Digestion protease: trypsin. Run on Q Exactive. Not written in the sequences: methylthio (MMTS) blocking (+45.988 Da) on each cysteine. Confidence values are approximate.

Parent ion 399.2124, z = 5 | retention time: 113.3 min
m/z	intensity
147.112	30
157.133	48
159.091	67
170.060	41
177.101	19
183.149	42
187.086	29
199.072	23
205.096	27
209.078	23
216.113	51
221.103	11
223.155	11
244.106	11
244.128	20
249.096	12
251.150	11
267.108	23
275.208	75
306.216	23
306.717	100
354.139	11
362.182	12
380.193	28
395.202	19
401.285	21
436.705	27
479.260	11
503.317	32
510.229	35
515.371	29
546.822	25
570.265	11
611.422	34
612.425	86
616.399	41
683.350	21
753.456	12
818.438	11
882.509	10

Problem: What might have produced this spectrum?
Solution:
1. FGWDTHGVPIEHIIDKK: 99%

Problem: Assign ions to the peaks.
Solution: 275.208 is y2, 159.091 is imm(W), 616.399 is y5, 503.317 is y4, 147.112 is y1, 187.086 is b2-H2O, 380.193 is int IEH, 205.096 is b2, 546.822 is y9(2+), 177.101 is a2, 395.202 is int THGV, 362.182 is int IEH-H2O, 753.456 is y6, 479.260 is int HIID, 354.139 is int DTH, 882.509 is y7

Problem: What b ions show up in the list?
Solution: b2.

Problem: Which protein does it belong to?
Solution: Isoleucine--tRNA ligase, cytoplasmic (ILS1, P09436), residues 82 to 98.